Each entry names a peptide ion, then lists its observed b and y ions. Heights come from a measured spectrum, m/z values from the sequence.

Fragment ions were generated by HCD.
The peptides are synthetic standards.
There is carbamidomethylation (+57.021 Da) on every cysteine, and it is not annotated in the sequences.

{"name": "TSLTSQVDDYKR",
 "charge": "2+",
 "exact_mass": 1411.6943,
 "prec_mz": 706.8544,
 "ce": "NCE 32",
 "mz_values": [1010.490, 1111.538, 795.400, 696.331, 923.458, 189.087, 466.277, 581.304, 556.273, 175.119, 1224.622, 612.815, 505.749, 302.171, 403.219, 656.331, 303.214, 462.233, 618.309, 1311.654, 490.251, 717.378],
 "intensity_values": [100, 95, 51, 43, 35, 30, 26, 25, 21, 19, 19, 16, 15, 13, 12, 9, 3, 3, 2, 2, 1, 1],
 "ion": ["y8", "y9", "y6", "y5", "y7", "b2", "y3", "y4", "y9(2+)", "y1", "y10", "y10(2+)", "y8(2+)", "b3", "b4", "y11(2+)", "y2", "y7(2+)", "b6", "y11", "b5", "b7"]}

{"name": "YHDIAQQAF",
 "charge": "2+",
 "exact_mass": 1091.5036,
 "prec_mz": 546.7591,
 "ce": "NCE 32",
 "mz_values": [166.086, 600.278, 728.336, 416.156, 529.241, 364.672, 237.123, 856.395, 301.130, 428.701, 927.432, 300.642, 464.220],
 "intensity_values": [100, 87, 64, 50, 49, 36, 31, 31, 30, 11, 11, 10, 6],
 "ion": ["y1", "b5", "b6", "b3", "b4", "b6(2+)", "y2", "b7", "b2", "b7(2+)", "b8", "b5(2+)", "b8(2+)"]}

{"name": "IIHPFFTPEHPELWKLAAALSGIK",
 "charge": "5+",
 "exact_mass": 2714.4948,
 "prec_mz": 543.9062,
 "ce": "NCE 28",
 "mz_values": [620.684, 784.763, 364.234, 730.446, 755.424, 659.409, 748.945, 404.250, 654.367, 817.475, 588.372, 608.355, 843.530, 930.523, 499.633, 147.113, 1054.581, 428.739, 227.175, 872.946, 467.282, 517.334, 703.389, 881.996, 545.319, 830.450, 981.046],
 "intensity_values": [100, 76, 62, 53, 47, 44, 42, 33, 33, 31, 29, 29, 29, 29, 27, 22, 20, 18, 16, 16, 13, 13, 13, 13, 11, 11, 11],
 "ion": ["y17(3+)", "y21(3+)", "b3", "y8", "b6", "y7", "y14(2+)", "y4", "y18(3+)", "y15(2+)", "y6", "b5", "y9", "y17(2+)", "y14(3+)", "y1", "y19(2+)", "b7(2+)", "b2", "b14(2+)", "y13(3+)", "y5", "y19(3+)", "y16(2+)", "y15(3+)", "y22(3+)", "y18(2+)"]}

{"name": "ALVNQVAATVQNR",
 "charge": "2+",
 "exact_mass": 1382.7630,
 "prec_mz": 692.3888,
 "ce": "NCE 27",
 "mz_values": [759.411, 858.479, 688.374, 185.128, 1100.581, 617.337, 526.298, 986.538, 417.220, 516.289, 625.367, 284.197, 398.240, 289.162, 550.794, 696.404, 1199.649, 600.328, 175.119, 493.773, 767.441, 868.489],
 "intensity_values": [100, 42, 36, 23, 23, 22, 15, 14, 13, 12, 12, 10, 7, 5, 5, 4, 4, 3, 2, 2, 2, 2],
 "ion": ["y7", "y8", "y6", "b2", "y10", "y5", "b5", "y9", "y3", "y4", "b6", "b3", "b4", "y2", "y10(2+)", "b7", "y11", "y11(2+)", "y1", "y9(2+)", "b8", "b9"]}

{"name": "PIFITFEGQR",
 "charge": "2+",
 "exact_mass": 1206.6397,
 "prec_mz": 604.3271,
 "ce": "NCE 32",
 "mz_values": [997.510, 211.144, 737.358, 358.213, 850.442, 636.310, 360.199, 1110.594, 175.119, 489.242, 471.297, 303.178, 572.344],
 "intensity_values": [100, 64, 62, 41, 37, 21, 15, 12, 9, 8, 5, 3, 1],
 "ion": ["y8", "b2", "y6", "b3", "y7", "y5", "y3", "y9", "y1", "y4", "b4", "y2", "b5"]}

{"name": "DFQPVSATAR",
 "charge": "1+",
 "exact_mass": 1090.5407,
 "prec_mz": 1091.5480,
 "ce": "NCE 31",
 "mz_values": [976.521, 175.119, 391.161, 701.394, 263.103, 505.273, 347.204, 418.241, 587.282, 829.453, 246.156, 745.352, 846.399, 674.314],
 "intensity_values": [100, 27, 14, 11, 6, 5, 4, 4, 4, 4, 3, 3, 3, 2],
 "ion": ["y9", "y1", "b3", "y7", "b2", "y5", "y3", "y4", "b5", "y8", "y2", "b7", "b8", "b6"]}

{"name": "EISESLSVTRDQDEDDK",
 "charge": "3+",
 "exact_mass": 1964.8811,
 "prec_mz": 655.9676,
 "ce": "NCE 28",
 "mz_values": [862.384, 754.347, 654.289, 710.831, 818.868, 262.140, 610.773, 561.239, 243.134, 506.209, 189.087, 147.113, 377.167, 510.715, 749.295, 918.927, 621.236, 864.322, 1121.471],
 "intensity_values": [100, 69, 44, 24, 17, 12, 11, 9, 8, 5, 4, 3, 2, 2, 2, 2, 1, 1, 1],
 "ion": ["y15(2+)", "y13(2+)", "y11(2+)", "y12(2+)", "y14(2+)", "y2", "y10(2+)", "y9(2+)", "b2", "y4", "y3(2+)", "y1", "y3", "y8(2+)", "y6", "y16(2+)", "y5", "y7", "y9"]}

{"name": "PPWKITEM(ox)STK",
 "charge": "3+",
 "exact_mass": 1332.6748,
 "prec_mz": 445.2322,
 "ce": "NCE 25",
 "mz_values": [618.818, 570.292, 712.318, 147.113, 953.497, 509.287, 611.271, 825.402, 311.689, 482.228],
 "intensity_values": [100, 16, 16, 12, 12, 8, 8, 8, 4, 4],
 "ion": ["y10(2+)", "y9(2+)", "y6", "y1", "y8", "b4", "y5", "y7", "b5(2+)", "y4"]}

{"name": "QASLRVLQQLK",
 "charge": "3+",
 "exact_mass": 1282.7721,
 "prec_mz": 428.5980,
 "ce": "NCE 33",
 "mz_values": [542.846, 147.113, 442.787, 260.197, 578.364, 516.314, 448.769, 499.329, 629.398, 388.255, 896.531, 728.466, 768.473, 384.740, 200.103, 315.203, 884.568],
 "intensity_values": [100, 64, 38, 30, 30, 22, 20, 20, 20, 11, 9, 8, 7, 5, 4, 2, 1],
 "ion": ["y9(2+)", "y1", "y7(2+)", "y2", "y10(2+)", "y4", "b8(2+)", "y8(2+)", "y5", "y3", "b8", "y6", "b7", "b7(2+)", "b2", "y5(2+)", "y7"]}